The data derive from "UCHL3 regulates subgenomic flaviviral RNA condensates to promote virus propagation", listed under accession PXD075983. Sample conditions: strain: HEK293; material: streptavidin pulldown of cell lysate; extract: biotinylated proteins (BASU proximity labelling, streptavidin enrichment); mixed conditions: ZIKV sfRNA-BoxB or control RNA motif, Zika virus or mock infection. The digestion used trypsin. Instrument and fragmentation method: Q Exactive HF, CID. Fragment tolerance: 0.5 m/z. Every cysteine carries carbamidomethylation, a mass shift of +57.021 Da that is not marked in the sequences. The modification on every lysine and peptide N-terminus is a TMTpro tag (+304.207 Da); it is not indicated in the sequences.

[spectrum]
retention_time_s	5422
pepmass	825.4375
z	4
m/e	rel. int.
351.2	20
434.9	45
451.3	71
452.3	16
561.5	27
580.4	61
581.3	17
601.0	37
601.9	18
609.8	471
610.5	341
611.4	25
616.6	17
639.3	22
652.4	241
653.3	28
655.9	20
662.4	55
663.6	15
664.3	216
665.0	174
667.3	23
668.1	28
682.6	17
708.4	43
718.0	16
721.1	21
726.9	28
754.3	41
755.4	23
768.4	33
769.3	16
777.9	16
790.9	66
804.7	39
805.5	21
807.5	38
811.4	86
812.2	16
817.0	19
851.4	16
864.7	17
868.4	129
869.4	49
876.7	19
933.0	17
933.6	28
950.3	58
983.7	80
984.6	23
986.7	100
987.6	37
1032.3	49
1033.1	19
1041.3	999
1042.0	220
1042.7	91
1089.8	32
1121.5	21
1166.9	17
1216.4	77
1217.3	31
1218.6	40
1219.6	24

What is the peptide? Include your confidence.
VDSDSSKPPETLTDPPGVCQEK
How sure: 99%

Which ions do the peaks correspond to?
ion	m/z
y4²⁺	434.9
y1	451.3
y1+i	452.3
y7²⁺	561.5
y2	580.4
y2+i	581.3
y8²⁺	609.8
b7²⁺	664.3
y9²⁺	667.3
y3	708.4
y4	868.4
y4+i	869.4
b13²⁺	983.7
y15²⁺	986.7
b14²⁺	1041.3
b15²⁺	1089.8
y7	1121.5
y8	1218.6
y8+i	1219.6

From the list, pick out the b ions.
b7, b13, b14 and b15.

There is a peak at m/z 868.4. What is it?
m/z 868.4 is labelled y4, which refers to the last 4 residues (CQEK), charge 1+.

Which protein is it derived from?
Protein PRRC2C (PRRC2C, Q9Y520), residues 2842 to 2863.

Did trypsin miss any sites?
No site was missed.